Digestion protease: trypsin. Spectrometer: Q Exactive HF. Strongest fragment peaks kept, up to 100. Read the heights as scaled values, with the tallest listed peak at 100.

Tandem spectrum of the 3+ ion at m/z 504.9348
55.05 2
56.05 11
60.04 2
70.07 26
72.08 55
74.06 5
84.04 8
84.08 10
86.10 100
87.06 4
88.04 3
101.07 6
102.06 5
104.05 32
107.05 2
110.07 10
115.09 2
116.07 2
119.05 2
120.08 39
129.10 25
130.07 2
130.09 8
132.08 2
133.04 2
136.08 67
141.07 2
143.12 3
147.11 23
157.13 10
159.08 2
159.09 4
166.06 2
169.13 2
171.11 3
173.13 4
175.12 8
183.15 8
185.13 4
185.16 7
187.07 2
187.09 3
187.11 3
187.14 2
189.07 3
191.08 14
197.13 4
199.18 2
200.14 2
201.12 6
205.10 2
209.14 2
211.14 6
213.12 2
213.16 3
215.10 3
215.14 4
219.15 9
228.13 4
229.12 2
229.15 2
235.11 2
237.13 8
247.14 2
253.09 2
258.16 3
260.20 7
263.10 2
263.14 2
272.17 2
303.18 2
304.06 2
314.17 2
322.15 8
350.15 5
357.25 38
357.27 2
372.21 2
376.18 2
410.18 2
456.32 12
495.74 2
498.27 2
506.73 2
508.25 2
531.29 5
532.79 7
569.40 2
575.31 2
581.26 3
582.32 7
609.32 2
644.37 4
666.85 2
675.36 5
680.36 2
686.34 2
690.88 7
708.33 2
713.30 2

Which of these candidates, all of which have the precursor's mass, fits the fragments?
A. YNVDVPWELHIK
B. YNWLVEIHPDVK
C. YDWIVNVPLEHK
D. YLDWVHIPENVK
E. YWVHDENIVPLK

It's E: YWVHDENIVPLK.

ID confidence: very high, 99%
Annotated peaks: 86.10 = L/I immonium, 136.08 = Y immonium, 72.08 = V immonium, 357.25 = y(3), 70.07 = P immonium, 129.10 = y(1)-H2O, 147.11 = y(1), 456.32 = y(4), 84.08 = K-NH3 immonium, 110.07 = H immonium, 237.13 = int(VH), 130.09 = y(1)-NH3, 322.15 = a(2), 183.15 = int(PL-CO), 84.04 = E-H2O immonium, 582.32 = y(10)^2, 260.20 = y(2), 532.79 = y(9)^2, 185.16 = int(IV-CO), 211.14 = int(PL), 675.36 = y(11)^2, 102.06 = E immonium, 350.15 = b(2), 74.06 = y(1)^2, 87.06 = N immonium, 159.09 = W immonium, 197.13 = int(VP), 228.13 = int(NI), 88.04 = D immonium, 213.16 = int(IV), 200.14 = int(NI-CO), 569.40 = y(5), 209.14 = int(VH-CO), 169.13 = int(VP-CO), 666.85 = y(11)-NH3^2, 253.09 = int(HD)